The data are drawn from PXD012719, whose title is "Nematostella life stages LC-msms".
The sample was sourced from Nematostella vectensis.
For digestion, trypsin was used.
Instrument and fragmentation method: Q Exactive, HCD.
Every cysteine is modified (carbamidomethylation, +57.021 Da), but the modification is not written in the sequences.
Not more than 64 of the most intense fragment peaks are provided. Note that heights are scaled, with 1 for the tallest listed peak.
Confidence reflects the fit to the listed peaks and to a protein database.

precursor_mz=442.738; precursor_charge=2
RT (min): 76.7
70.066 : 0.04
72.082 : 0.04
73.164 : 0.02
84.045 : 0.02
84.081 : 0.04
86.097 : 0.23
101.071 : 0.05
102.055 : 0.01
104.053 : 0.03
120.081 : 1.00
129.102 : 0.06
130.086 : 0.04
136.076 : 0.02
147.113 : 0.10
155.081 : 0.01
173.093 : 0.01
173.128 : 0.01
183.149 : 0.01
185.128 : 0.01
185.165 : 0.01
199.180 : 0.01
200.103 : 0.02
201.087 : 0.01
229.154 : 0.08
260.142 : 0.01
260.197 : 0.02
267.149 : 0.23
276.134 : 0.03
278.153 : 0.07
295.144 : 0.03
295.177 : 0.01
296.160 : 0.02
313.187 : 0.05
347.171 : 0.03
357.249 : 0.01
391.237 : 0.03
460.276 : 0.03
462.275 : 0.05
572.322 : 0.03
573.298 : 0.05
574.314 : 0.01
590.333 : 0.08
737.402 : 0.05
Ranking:
- FFQALMK 0.99
Chemical formula: C43H65N9O9S; Theoretical neutral mass: 883.4626 Da; Matched intensity: 82%; Protein: Uncharacterized protein (NEMVEDRAFT_v1g239906, A7RQ40); Position in protein: 143-149; Species: Nematostella vectensis; Measured neutral mass: 883.461 Da; Order not fixed by the main ion series: none
Peak assignments: 84.045 = imm(Q-NH3); 84.081 = imm(K-NH3); 86.097 = imm(L/I); 101.071 = imm(Q); 104.053 = imm(M); 120.081 = imm(F); 129.102 = y1-H2O; 130.086 = y1-NH3; 147.113 = y1; 185.128 = int(AL); 200.103 = int(QA); 260.142 = y2-H2O; 267.149 = a2; 276.134 = int(FQ); 278.153 = y2; 295.144 = b2; 313.187 = int(QAL); 347.171 = int(FQA); 391.237 = y3; 462.275 = y4; 590.333 = y5; 737.402 = y6